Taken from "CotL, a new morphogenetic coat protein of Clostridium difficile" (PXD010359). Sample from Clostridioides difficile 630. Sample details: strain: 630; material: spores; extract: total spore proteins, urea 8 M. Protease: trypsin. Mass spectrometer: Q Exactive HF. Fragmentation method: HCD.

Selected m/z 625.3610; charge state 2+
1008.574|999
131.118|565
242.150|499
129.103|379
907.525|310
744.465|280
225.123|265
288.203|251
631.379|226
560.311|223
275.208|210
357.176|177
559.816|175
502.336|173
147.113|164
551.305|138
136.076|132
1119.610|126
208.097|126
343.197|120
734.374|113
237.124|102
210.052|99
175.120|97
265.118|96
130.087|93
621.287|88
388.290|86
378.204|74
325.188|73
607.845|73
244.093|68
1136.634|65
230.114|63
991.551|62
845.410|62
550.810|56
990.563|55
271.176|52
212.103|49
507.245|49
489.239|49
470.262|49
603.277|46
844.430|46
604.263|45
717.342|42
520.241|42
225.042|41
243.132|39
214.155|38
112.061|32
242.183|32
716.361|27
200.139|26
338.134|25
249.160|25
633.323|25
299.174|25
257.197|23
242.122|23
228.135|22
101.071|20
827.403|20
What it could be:
1. IQTYLENIKK, very high, 99%
Molecular formula: C57H96N14O17 | Calculated mass: 1248.7078 Da | Share of listed intensity explained: 73% | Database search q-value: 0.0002 | Source protein: endopeptidase La (CD630_05640, Q189A7) | Order not fixed by the main ion series: none
Marked peaks: Q immonium (101.071), y(1)-H2O (129.103), y(1)-NH3 (130.087), Y immonium (136.076), y(1) (147.113), NI-CO internal (200.139), QT-H2O internal (212.103), a(2) (214.155), b(2)-NH3 (225.123), NI internal (228.135), QT internal (230.114), TY-CO internal (237.124), b(2) (242.150), LE internal (243.132), EN internal (244.093), y(2)-H2O (257.197), TY internal (265.118), y(2) (275.208), b(3)-H2O (325.188), b(3) (343.197), LEN internal (357.176), TYL internal (378.204), y(3) (388.290), LENI internal (470.262), b(4)-NH3 (489.239), y(4) (502.336), TYLE internal (507.245), YLEN internal (520.241), y(9)-H2O²⁺ (559.816), y(9)-NH3²⁺ (560.311), y(5) (631.379), y(6) (744.465), b(7)-NH3 (845.410), y(7) (907.525), y(8)-H2O (990.563), y(8)-NH3 (991.551), y(8) (1008.574), y(9)-NH3 (1119.610), y(9) (1136.634)